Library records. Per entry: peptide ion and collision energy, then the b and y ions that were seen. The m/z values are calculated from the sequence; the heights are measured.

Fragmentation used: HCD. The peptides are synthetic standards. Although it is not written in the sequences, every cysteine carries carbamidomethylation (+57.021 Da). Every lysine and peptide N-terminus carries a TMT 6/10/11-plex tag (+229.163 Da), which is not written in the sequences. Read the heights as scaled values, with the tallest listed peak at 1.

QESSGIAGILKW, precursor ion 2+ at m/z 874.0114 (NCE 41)
358.23/0.560 (b1)
487.27/0.520 (b2)
562.36/0.620 (y2)
574.30/0.340 (b3)
661.34/0.300 (b4)
675.44/0.460 (y3)
718.36/0.850 (b5)
771.97/0.130 (b11 2+)
788.52/0.100 (y4)
831.44/0.680 (b6)
845.54/0.320 (y5)
902.48/0.510 (b7)
916.58/0.280 (y6)
959.50/1.000 (b8)
1072.58/0.450 (b9)
1086.69/0.090 (y8)
1173.72/0.070 (y9)
1185.67/0.250 (b10)
1260.75/0.080 (y10)
1389.79/0.080 (y11)

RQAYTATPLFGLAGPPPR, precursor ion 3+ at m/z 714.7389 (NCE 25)
175.12/0.020 (y1)
233.64/0.060 (y4 2+)
262.15/0.010 (y5 2+)
272.17/0.020 (y2)
293.19/0.010 (b3 2+)
369.22/0.040 (y3)
374.72/0.030 (b4 2+)
425.24/0.060 (b5 2+)
456.26/0.030 (y9 2+)
460.76/0.170 (b6 2+)
466.28/0.300 (y4)
511.29/1.000 (b7 2+)
523.30/0.570 (y5)
559.81/0.080 (b8 2+)
561.33/0.490 (y11 2+)
594.34/0.450 (y6)
611.85/0.090 (y12 2+)
616.35/0.650 (b9 2+)
689.89/0.580 (b10 2+)
707.42/0.130 (y7)
718.40/0.380 (b11 2+)
748.43/0.020 (b4)
764.44/0.520 (y8)
774.94/0.510 (b12 2+)
810.46/0.570 (b13 2+)
838.97/0.400 (b14 2+)
849.48/0.020 (b5)
887.50/0.040 (b15 2+)
911.51/0.440 (y9)
920.52/0.100 (b6)
1021.56/0.420 (b7)
1024.59/0.100 (y10)
1121.65/0.580 (y11)
1222.69/0.050 (y12)
1231.70/0.070 (b9)
1435.79/0.020 (b11)

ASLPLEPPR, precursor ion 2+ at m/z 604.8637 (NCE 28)
175.12/0.070 (y1)
301.21/0.080 (b1)
369.22/1.000 (y3)
388.24/0.060 (b2)
498.27/0.010 (y4)
501.32/0.220 (b3)
708.40/0.130 (y6)
711.46/0.050 (b5)
821.49/0.030 (y7)
840.50/0.680 (b6)
908.52/0.060 (y8)
1034.61/0.010 (b8)

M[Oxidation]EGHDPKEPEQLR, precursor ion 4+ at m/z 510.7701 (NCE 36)
175.12/0.090 (y1)
321.68/0.040 (y5 2+)
350.67/0.100 (b4 2+)
377.21/0.010 (b1)
408.18/0.190 (b5 2+)
409.24/0.030 (y8 3+)
416.26/0.050 (y3)
423.89/0.030 (b7 3+)
466.91/0.030 (b8 3+)
493.27/0.020 (y10 3+)
506.25/0.060 (b2)
542.27/0.020 (b10 3+)
545.30/0.040 (y4)
563.27/0.070 (b3)
564.83/0.050 (y7 2+)
613.36/1.000 (y8 2+)
642.36/0.230 (y5)
670.87/0.130 (y9 2+)
771.40/0.040 (y6)
815.36/0.030 (b5)

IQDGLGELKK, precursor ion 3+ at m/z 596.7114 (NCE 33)
343.25/0.200 (b1)
367.27/0.040 (y2 2+)
376.28/0.130 (y1)
423.81/0.230 (y3 2+)
471.31/0.070 (b2)
488.33/0.050 (y4 2+)
516.84/0.100 (y5 2+)
586.34/0.480 (b3)
601.90/1.000 (y7 2+)
643.36/0.050 (b4)
659.41/0.120 (y8 2+)
706.93/0.060 (b9 2+)
723.44/0.260 (y9 2+)
733.53/0.020 (y2)
756.45/0.030 (b5)
813.47/0.020 (b6)
846.62/0.010 (y3)
942.51/0.060 (b7)
1032.68/0.010 (y5)